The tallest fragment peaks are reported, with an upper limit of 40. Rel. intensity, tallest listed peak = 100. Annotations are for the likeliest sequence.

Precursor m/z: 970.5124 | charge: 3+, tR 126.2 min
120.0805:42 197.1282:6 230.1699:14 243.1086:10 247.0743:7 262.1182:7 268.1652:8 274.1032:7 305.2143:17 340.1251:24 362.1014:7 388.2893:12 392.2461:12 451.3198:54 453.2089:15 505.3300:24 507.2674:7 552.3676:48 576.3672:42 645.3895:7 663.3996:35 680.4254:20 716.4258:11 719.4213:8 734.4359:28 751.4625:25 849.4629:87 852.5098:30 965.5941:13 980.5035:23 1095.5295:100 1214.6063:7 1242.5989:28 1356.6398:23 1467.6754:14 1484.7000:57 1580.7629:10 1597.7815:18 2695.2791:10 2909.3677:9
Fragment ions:
y1 451.3198
y2 552.3676
y3 680.4254
y4 751.4625
y5 852.5098
y6 965.5941
b1 392.2461
b2 505.3300
b3 576.3672
b4 663.3996
b5 734.4359
b6 849.4629
b7 980.5035
b8 1095.5295
b9 1242.5989
b10 1356.6398
b11 1484.7000
b12 1597.7815
b4-H2O 645.3895
b5-H2O 716.4258
b11-NH3 1467.6754
b12-NH3 1580.7629
a9 1214.6063
int. NQ 243.1086
int. DM 247.0743
int. FN 262.1182
int. SAD 274.1032
int. DMD 362.1014
immonium F 120.0805
intact tag 305.2143
Call: [+304.2071]-SIASADMDFNQLEAFLTAQTK[+304.2071] [99%]
Modifications: a TMTpro tag on the N-terminus and a TMTpro tag on K21; Chemical formula: C116[13C]14H207N27[15N]4O41S; Matched intensity: 88%; Backbone bonds with an ion: 18 of 20; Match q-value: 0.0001; Measured neutral mass: 2908.515 Da

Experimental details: Material from Mus musculus was analysed. Protease for the digest: trypsin. The mass spectrometer used for acquisition was Orbitrap Fusion Lumos.